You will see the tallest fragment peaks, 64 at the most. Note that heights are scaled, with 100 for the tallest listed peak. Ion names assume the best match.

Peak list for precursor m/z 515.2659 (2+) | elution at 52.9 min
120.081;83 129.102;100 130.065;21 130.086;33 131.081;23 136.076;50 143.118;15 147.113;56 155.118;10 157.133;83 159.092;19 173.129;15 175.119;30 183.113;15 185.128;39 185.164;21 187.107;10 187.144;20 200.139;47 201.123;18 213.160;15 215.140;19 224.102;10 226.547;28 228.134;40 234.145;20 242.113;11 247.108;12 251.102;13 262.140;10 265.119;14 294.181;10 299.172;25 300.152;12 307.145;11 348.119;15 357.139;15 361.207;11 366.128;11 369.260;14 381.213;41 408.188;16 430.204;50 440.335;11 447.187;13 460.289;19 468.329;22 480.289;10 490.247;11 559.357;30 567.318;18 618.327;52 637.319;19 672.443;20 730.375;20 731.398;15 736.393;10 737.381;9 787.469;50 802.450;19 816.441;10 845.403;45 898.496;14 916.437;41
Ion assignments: 120.081 Imm-F | 129.102 y1-H2O | 130.086 y1-NH3 | 136.076 Imm-Y | 147.113 y1 | 157.133 a2 | 185.128 b2 | 234.145 y2 | 300.152 b3 | 348.119 int. DYS-H2O | 366.128 int. DYS | 381.213 y3 | 480.289 y4 | 567.318 y5 | 730.375 y6 | 845.403 y7 | 916.437 y8
Match: LADYSVFSK
Estimated probability: 99%
Modifications: none
Elemental formula: C48H72N10O15
Precursor mass error: -0.6 ppm
Explained intensity: 43%
Bond coverage: 8 of 8
Source protein: Glycosyltransferase (Ferpe_0502, H9UAU7)
Precursor neutral mass: 1028.517 Da

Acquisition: The sample comes from Fervidobacterium pennivorans DSM 9078. Recorded for this sample: strain: DSM 9078; genome: CP003260. The enzyme used for digestion was trypsin. MS used: Orbitrap Exploris 480.